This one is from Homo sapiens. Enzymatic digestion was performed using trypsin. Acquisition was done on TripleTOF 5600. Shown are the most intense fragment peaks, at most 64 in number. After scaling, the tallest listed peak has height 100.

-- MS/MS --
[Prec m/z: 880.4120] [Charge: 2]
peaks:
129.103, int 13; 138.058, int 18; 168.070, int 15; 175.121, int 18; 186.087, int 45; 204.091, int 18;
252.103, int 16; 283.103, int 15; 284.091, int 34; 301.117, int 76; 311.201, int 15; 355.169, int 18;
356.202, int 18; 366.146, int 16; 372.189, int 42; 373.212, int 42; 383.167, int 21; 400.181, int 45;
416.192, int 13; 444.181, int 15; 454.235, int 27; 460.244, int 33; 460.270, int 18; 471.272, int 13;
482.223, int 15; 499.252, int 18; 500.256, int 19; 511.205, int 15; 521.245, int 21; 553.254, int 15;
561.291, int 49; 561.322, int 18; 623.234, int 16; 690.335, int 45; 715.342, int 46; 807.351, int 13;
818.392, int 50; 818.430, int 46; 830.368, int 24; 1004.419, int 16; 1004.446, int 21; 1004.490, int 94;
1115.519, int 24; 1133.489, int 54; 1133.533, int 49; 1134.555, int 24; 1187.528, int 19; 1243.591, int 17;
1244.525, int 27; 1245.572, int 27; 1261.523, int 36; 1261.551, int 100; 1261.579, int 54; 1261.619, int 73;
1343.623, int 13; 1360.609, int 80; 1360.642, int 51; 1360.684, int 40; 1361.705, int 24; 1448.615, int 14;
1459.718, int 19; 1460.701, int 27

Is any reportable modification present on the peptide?
No modification to report.

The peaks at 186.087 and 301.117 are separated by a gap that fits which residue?
They sit 115.030 apart, and that matches aspartate (D) (residue mass 115.027).

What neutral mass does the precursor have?
Mass (neutral) 1758.809 Da, computed as (m/z − 1.00728) × 2.

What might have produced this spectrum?
GQDVVQEWQETSPTR [confident, 99%]

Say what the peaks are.
175.121 y_1
186.087 b_2
283.103 b_3-H2O
284.091 b_3-NH3
301.117 b_3
372.189 a_4
400.181 b_4
460.244 y_4
482.223 b_5-NH3
499.252 b_5
561.291 y_5
690.335 y_6
818.392 y_7
1004.490 y_8
1115.519 y_9-H2O
1133.533 y_9
1243.591 y_10-H2O
1261.579 y_10
1343.623 y_11-NH3
1360.642 y_11
1459.718 y_12

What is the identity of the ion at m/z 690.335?
The ion y_6 accounts for m/z 690.335: the last 6 residues (ETSPTR), charge 1+.

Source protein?
Microtubule-associated protein 1A (MAP1A, P78559), residues 1643 to 1657.